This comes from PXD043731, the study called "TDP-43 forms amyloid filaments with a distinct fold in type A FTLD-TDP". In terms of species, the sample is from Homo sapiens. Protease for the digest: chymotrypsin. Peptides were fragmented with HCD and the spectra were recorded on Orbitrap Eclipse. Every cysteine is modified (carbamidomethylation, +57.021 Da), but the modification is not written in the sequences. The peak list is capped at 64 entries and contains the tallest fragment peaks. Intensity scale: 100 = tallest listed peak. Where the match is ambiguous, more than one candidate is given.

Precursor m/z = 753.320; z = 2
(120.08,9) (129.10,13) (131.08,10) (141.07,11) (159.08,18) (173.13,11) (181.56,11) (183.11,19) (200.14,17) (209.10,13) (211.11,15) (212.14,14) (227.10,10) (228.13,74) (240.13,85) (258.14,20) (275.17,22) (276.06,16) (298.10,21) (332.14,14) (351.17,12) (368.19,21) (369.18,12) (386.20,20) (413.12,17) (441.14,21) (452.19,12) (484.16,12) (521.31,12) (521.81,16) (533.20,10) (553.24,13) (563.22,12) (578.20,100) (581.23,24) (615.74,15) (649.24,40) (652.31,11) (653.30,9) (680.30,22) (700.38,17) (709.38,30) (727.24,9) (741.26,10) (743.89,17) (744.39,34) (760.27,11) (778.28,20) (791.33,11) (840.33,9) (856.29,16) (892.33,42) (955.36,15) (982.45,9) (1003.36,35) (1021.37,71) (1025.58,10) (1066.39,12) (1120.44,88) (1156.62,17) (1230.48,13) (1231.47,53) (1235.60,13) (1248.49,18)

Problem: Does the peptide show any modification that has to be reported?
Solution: No reportable modification.

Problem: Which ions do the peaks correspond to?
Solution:
m/z 578.20: y4
m/z 1120.44: y9
m/z 240.13: b3-H2O
m/z 228.13: internal-VQ
m/z 1021.37: y8
m/z 1231.47: y10-NH3
m/z 892.33: y7
m/z 649.24: y5
m/z 1003.36: y8-H2O
m/z 441.14: y3
m/z 298.10: internal-HC
m/z 368.19: b4-H2O
m/z 778.28: y6
m/z 386.20: b4
m/z 258.14: b3
m/z 159.08: b2
m/z 1248.49: y10
m/z 413.12: internal-HCD
m/z 200.14: internal-VQ-CO
m/z 276.06: internal-CD
m/z 615.74: y10-H2O(2+)
m/z 209.10: internal-AH
m/z 1230.48: y10-H2O
m/z 484.16: internal-AHCD
m/z 452.19: internal-NEAH
m/z 369.18: b4-NH3
m/z 760.27: y6-H2O
m/z 141.07: b2-H2O
m/z 131.08: a2
m/z 120.08: imm. F

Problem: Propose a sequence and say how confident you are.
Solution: GTVQVENEAHCDF
Chance of being right: 99%
Also possible: nothing close